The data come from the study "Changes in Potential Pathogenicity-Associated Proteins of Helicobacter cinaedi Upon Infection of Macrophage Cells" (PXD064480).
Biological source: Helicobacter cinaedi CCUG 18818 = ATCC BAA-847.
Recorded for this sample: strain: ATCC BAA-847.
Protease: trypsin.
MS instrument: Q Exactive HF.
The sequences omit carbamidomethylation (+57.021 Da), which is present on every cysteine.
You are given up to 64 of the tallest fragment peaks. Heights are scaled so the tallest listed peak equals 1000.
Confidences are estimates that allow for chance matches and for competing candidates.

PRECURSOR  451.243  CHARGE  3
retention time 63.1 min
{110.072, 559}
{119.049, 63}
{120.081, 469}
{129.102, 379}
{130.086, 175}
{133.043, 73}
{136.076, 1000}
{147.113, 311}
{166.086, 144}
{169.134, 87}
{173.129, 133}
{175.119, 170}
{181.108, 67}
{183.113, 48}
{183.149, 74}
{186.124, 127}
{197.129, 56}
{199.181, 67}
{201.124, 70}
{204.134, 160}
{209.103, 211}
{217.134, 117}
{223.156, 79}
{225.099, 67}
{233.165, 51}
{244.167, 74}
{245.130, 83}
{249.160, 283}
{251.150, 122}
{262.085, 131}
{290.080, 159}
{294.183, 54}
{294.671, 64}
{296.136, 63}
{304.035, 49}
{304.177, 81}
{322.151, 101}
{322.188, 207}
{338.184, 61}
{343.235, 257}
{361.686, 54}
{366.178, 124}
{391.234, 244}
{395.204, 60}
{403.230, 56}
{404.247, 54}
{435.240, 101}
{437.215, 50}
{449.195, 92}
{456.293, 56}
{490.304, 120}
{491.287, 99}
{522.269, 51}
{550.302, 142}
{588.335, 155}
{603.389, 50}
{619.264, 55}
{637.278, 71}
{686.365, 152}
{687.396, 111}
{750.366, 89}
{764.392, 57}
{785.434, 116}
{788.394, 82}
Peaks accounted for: 147.113 [y1 +K], 204.134 [y2 +G], 404.247 [y4 +SI], 491.287 [y5 +S], 588.335 [y6 +P], 294.671 [y6++], 322.188 [b3 +IAH], 550.302 [b5 +ID], 764.392 [b7 +VD], 129.102 [y1-H2O], 130.086 [y1-NH3], 186.124 [y2-H2O], 304.177 [b3-H2O], 366.178 [int. HID], 437.215 [int. AHID], 110.072 [immonium H]
Possible identities:
* IAHIDVDPSSIGK (prob. 0.90)
Explained intensity: 31%; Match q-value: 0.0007